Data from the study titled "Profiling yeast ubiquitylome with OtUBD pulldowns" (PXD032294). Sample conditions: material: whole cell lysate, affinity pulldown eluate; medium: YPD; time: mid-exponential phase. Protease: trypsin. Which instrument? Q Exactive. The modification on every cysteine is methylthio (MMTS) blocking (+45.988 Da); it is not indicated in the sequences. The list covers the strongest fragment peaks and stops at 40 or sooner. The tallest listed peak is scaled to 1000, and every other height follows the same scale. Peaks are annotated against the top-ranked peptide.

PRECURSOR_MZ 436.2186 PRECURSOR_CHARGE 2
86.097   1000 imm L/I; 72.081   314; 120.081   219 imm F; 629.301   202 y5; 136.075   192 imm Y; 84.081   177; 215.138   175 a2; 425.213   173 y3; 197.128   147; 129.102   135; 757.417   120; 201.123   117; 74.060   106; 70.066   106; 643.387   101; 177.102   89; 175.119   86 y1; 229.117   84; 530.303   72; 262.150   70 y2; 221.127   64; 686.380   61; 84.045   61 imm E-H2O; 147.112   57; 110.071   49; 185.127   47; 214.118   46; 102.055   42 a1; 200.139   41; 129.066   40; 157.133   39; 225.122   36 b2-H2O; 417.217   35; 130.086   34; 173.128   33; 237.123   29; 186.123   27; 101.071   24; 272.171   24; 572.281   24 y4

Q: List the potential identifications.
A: EIGFYSR
Probability: 99%
Alternative assignments: none in contention

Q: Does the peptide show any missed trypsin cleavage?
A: There are none.

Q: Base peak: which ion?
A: Identity of m/z 86.097: imm L/I - the immonium ion of leucine or isoleucine.